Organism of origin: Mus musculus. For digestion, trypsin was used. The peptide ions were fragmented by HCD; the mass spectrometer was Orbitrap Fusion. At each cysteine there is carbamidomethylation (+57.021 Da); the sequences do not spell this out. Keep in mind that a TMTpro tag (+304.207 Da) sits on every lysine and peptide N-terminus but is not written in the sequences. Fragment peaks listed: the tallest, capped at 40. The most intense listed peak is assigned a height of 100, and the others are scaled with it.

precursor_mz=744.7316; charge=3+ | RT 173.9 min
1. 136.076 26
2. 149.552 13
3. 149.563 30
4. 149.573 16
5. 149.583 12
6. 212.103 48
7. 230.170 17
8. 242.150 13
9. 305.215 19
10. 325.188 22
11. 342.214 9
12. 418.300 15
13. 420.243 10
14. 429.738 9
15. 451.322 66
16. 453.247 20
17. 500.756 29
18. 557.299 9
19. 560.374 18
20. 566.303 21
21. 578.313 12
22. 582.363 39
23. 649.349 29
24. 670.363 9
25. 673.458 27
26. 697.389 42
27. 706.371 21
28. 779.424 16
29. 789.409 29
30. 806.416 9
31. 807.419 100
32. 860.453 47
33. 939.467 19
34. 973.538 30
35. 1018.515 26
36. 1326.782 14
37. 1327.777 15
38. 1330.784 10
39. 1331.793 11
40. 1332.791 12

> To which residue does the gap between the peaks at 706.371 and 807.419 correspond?
It works out to 101.048, which fits threonine (T) (residue mass 101.048).

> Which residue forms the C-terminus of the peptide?
Lysine [K].

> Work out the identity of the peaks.
  136.08 Y immonium
  212.10 internal-PN
  242.15 internal-LQ
  305.22 intact tag
  325.19 internal-PNL
  420.24 b1
  451.32 y1
  453.25 internal-PNLQ
  578.31 b3
  582.36 y2
  649.35 b4
  697.39 y3
  706.37 b5
  779.42 a6
  789.41 b6-H2O
  807.42 b6
  860.45 y4
  973.54 y5
  1018.52 b8

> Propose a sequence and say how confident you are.
DGTAGTPNLQLYDMK
Match confidence: 99%
Competing matches: none close

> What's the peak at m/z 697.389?
What appears at m/z 697.389 is y3, namely the last 3 residues (DMK), charge 1+.